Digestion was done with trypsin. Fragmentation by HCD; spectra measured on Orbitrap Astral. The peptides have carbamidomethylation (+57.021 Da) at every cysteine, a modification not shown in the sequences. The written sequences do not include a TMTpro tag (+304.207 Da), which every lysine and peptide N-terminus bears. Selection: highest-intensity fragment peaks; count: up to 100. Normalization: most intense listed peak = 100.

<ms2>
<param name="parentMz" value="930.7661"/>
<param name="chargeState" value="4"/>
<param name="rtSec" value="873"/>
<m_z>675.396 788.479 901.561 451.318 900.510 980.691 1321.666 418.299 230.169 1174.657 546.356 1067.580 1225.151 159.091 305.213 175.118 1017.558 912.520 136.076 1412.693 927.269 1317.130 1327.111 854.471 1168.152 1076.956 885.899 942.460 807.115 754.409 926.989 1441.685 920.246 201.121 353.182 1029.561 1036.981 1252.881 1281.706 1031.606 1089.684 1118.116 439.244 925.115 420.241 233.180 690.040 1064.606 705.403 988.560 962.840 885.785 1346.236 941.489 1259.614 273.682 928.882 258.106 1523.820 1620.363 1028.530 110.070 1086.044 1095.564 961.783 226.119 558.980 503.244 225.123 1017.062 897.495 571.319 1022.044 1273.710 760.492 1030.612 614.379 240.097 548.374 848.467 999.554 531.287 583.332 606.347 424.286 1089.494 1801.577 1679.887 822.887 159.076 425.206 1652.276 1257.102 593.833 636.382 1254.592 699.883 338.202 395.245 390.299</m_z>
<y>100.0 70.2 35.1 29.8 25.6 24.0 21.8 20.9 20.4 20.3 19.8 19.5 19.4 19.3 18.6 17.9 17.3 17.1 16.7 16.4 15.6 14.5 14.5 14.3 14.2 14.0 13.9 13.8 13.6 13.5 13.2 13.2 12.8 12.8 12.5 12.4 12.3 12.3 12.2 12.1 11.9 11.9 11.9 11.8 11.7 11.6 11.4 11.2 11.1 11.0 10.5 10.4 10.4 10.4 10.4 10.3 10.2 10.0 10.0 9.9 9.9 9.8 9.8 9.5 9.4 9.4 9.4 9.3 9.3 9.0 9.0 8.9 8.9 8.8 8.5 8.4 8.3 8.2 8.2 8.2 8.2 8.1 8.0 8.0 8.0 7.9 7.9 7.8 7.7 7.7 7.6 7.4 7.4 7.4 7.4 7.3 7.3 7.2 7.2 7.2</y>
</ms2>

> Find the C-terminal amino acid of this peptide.
It is arginine (R).

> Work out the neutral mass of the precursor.
3719.035 Da = 4 × (m/z − 1.00728).

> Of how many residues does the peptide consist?
23 residues long.

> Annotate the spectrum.
m/z 175.118: y1 +R
m/z 531.287: y4 +LNE
m/z 606.347: y9(3+)
m/z 1017.062: y11(2+) +SE
m/z 1067.580: y12(2+) +T
m/z 1118.116: y13(2+) +T
m/z 1225.151: y15(2+) +DV
m/z 1281.706: y16(2+) +L
m/z 897.495: y17(3+) +Q
m/z 418.299: b1 +I
m/z 546.356: b2 +Q
m/z 675.396: b3 +E
m/z 788.479: b4 +I
m/z 901.561: b5 +I
m/z 1030.612: b6 +E
m/z 900.510: y9-NH3(2+)
m/z 390.299: a1
m/z 760.492: a4
m/z 136.076: imm Y
m/z 305.213: tag ion
m/z 1017.558: y11(2+)+i

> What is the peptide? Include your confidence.
IQEIIEQLDVTTSEYEKEKLNER [0.99]

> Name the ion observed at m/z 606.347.
The peak at m/z 606.347 belongs to y9(3+), i.e. the last 9 residues (YEKEKLNER), charge 3+.

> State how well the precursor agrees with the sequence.
That is an error of -2.6 ppm, since the calculated m/z is 930.7685.